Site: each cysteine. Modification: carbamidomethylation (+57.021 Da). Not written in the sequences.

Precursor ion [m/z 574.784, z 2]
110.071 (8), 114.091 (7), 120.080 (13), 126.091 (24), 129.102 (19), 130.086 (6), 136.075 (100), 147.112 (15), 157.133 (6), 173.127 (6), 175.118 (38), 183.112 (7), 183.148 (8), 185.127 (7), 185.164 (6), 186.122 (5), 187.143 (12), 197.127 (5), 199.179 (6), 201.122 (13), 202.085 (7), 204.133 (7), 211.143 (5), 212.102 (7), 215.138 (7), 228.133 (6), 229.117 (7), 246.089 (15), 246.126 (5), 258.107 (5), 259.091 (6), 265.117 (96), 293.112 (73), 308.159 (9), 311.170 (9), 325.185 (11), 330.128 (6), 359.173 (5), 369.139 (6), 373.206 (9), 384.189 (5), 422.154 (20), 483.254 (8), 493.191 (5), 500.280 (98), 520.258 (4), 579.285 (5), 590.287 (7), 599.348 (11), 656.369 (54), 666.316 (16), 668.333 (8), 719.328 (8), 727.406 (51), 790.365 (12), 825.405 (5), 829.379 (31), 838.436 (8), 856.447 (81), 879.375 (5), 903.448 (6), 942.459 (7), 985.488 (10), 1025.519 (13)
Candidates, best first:
1. YEEAGVPIDR	confident, 99%
Formula: C50H77N13O18 | Calculated mass: 1147.5510 Da | Intensity explained: 67% | Bond coverage: 7 of 9 | Observed mass: 1147.553 Da
Ion assignments:
  175.118 y1
  500.280 y4
  599.348 y5
  656.369 y6
  727.406 y7
  856.447 y8
  985.488 y9
  293.112 b2
  422.154 b3
  493.191 b4
  483.254 y4-17
  838.436 y8-18
  265.117 a2
  183.148 internal PI-28
  197.127 internal VP
  201.122 internal ID-28
  211.143 internal PI
  228.133 internal AGV
  229.117 internal ID
  258.107 internal EAG
  259.091 internal EE
  325.185 internal AGVP
  330.128 internal EEA
  136.075 imm. Y

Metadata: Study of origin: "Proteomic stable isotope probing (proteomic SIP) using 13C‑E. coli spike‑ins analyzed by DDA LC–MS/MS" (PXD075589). Sample conditions: organism: mouse gut microbiome with Escherichia coli spike-in; material: feces peptides spiked with E. coli peptides; treatment: 13C-labeled E. coli peptide spike-in; dose: 50 atom% 13C. The protease used was trypsin. MS/MS on Orbitrap Fusion, fragmentation by HCD.